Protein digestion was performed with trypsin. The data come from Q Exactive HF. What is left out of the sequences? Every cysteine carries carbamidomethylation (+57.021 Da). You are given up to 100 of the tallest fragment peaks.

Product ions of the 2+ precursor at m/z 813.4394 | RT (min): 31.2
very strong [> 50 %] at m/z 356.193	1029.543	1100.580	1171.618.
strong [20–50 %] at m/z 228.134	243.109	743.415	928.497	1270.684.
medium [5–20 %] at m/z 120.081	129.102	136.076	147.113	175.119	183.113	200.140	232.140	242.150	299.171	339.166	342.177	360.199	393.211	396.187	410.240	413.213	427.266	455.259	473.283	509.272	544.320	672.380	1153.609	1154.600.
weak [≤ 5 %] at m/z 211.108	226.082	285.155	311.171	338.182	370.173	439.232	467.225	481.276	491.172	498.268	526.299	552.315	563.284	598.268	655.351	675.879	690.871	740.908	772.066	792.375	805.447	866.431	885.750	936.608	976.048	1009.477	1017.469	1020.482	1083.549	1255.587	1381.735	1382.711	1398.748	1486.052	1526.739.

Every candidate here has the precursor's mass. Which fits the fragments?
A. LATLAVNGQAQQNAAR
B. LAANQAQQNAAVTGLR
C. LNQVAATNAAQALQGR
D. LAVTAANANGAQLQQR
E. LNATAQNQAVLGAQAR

C - LNQVAATNAAQALQGR. b and y ion matches: 1 for A, 2 for B, 17 for C, 4 for D and 4 for E.

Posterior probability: 99%
Identified fragments: y1+ at 175.119; a2+ at 200.140; b2-NH3+ at 211.108; b2+ at 228.134; y2+ at 232.140; int. LQ at 242.150; int. NQ at 243.109; int. QVA at 299.171; b3-H2O+ at 338.182; b3-NH3+ at 339.166; int. NQV at 342.177; b3+ at 356.193; y3+ at 360.199; int. NQVA at 413.213; a4+ at 427.266; b4+ at 455.259; y4+ at 473.283; b5-NH3+ at 509.272; b5+ at 526.299; y5+ at 544.320; y6-NH3+ at 655.351; y6+ at 672.380; y14-H2O++ at 690.871; y7+ at 743.415; b9-NH3+ at 866.431; y9+ at 928.497; y10+ at 1029.543; y11-NH3+ at 1083.549; y11+ at 1100.580; y12-NH3+ at 1154.600; y12+ at 1171.618; y13+ at 1270.684; y14+ at 1398.748